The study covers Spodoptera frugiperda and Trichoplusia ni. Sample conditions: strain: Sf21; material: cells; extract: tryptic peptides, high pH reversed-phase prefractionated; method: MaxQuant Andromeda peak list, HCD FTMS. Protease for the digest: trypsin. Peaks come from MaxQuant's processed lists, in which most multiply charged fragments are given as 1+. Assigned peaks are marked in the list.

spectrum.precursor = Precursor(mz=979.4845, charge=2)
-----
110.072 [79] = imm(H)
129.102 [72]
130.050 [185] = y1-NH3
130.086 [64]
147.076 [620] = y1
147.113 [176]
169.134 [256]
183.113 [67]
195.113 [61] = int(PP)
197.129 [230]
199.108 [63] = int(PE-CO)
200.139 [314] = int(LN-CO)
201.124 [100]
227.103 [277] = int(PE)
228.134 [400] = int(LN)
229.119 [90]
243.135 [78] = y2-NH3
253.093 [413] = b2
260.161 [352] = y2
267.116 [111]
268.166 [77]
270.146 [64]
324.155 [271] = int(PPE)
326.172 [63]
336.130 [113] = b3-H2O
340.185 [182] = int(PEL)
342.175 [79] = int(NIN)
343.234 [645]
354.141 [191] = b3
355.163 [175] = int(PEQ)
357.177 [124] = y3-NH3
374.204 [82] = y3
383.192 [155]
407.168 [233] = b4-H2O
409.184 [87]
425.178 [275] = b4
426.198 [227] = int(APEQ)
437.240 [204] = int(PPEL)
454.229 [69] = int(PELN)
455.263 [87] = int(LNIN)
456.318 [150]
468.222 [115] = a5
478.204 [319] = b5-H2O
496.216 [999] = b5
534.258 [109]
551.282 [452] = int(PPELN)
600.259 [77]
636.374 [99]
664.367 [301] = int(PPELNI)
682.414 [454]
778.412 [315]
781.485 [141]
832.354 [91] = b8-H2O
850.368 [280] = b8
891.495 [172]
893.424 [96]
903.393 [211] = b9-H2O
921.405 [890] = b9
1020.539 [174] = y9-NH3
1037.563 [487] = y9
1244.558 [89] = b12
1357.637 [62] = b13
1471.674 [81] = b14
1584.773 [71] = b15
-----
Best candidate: DHTAAPEQAPPELNINLQ (confident, 99%)
Formula: C84H132N24O30; Calculated mass: 1956.9541 Da; Precursor error: +0.2 ppm; Backbone bonds with an ion: 12 of 17; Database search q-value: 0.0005; Observed mass: 1956.954 Da; Specificity: one end was not made by the enzyme; Residues whose order the peaks leave open: D1-H2, P6-Q8, P10-E12